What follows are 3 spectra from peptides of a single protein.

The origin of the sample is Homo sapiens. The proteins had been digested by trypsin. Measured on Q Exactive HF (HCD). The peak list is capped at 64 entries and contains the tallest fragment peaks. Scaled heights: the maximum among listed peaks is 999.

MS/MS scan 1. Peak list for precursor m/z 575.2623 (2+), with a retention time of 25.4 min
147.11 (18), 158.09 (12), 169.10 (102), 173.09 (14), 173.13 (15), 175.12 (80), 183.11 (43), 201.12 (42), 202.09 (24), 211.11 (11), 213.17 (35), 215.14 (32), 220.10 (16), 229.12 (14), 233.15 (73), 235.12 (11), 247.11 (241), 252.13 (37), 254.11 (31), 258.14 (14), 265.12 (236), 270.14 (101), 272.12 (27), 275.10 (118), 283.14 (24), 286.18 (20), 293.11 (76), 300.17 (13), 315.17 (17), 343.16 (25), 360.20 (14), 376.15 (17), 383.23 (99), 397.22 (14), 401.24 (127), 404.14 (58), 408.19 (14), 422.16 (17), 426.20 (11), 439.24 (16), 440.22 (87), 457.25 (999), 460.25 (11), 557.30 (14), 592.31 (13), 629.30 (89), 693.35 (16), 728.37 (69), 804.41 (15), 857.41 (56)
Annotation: {"175.12": "y1 +R", "360.20": "y3 +GQ", "457.25": "y4 +P", "629.30": "y6 +GD", "728.37": "y7 +V", "857.41": "y8 +E", "293.11": "b2 +EY", "422.16": "b3 +E", "158.09": "y1-NH3", "439.24": "y4-H2O", "440.22": "y4-NH3", "275.10": "b2-H2O", "404.14": "b3-H2O", "265.12": "a2", "272.12": "internal VGD", "283.14": "internal PGQ"}
Hits:
* EYEVGDPGQR (confidence 0.99)

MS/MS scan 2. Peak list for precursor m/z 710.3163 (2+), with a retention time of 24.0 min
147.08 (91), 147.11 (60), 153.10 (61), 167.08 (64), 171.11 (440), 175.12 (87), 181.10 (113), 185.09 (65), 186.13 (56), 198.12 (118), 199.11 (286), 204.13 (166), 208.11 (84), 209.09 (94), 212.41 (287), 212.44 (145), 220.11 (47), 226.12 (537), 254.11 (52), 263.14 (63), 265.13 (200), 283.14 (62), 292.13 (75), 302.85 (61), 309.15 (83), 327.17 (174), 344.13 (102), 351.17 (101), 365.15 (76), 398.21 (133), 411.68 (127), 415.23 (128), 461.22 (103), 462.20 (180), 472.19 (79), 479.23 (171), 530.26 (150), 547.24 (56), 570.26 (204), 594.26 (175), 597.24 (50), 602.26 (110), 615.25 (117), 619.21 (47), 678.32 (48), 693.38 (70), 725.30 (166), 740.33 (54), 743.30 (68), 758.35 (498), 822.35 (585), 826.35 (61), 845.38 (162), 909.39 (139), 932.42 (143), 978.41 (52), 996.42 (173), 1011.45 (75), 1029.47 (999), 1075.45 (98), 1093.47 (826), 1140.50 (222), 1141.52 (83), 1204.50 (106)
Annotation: {"147.11": "y1 +K", "204.13": "y2 +G", "351.17": "y3 +M(ox)", "479.23": "y4 +Q", "594.26": "y5 +D", "725.30": "y6 +M", "822.35": "y7 +P", "411.68": "y7++", "909.39": "y8 +S", "996.42": "y9 +S", "1093.47": "y10 +P", "547.24": "y10++", "199.11": "b2 +TP", "327.17": "b3 +Q", "186.13": "y2-H2O", "415.23": "y4-CH4SO", "461.22": "y4-H2O", "462.20": "y4-NH3", "530.26": "y5-CH4SO", "758.35": "y7-CH4SO", "845.38": "y8-CH4SO", "932.42": "y9-CH4SO", "978.41": "y9-H2O", "1029.47": "y10-CH4SO", "1075.45": "y10-H2O", "1204.50": "y11-NH3", "602.26": "y11-H2O++", "181.10": "b2-H2O", "309.15": "b3-H2O", "678.32": "b7-NH3", "171.11": "a2", "167.08": "internal PS-H2O", "185.09": "internal PS", "198.12": "internal PQ-CO", "226.12": "internal PQ", "344.13": "internal PMD", "472.19": "internal PMDQ", "615.25": "internal PSSPMD"}
Hits:
* TPQPSSPMDQM(ox)GK (confidence 0.99)

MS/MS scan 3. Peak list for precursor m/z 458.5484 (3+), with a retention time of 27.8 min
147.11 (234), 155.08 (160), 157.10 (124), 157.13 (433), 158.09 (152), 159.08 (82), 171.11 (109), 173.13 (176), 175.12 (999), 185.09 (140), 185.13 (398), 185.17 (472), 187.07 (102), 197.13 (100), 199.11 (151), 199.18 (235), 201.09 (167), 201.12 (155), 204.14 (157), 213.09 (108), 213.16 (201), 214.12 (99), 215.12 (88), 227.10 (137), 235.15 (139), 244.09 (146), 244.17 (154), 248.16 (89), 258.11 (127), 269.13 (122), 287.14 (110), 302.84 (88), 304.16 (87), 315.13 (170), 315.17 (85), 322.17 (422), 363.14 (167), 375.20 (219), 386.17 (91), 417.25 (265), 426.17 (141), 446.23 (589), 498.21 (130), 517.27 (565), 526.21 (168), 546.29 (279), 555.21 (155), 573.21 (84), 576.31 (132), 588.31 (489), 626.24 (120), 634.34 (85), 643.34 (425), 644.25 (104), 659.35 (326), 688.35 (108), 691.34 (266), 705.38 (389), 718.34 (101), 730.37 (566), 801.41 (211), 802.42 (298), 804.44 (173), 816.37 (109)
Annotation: {"175.12": "y1 +R", "304.16": "y2 +E", "375.20": "y3 +A", "446.23": "y4 +A", "517.27": "y5 +A", "588.31": "y6 +A", "659.35": "y7 +A", "730.37": "y8 +A", "801.41": "y9 +A", "573.21": "b6", "644.25": "b7 +A", "158.09": "y1-NH3", "287.14": "y2-NH3", "426.17": "b5-H2O", "555.21": "b6-H2O", "626.24": "b7-H2O", "214.12": "internal AAA", "244.09": "internal GGE", "258.11": "internal EAG", "315.13": "internal EAGG"}
Hits:
* EEAGGEAAAAAAAER (confidence 0.99)

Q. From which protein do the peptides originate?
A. AT-rich interactive domain-containing protein 1A (ARID1A, O14497).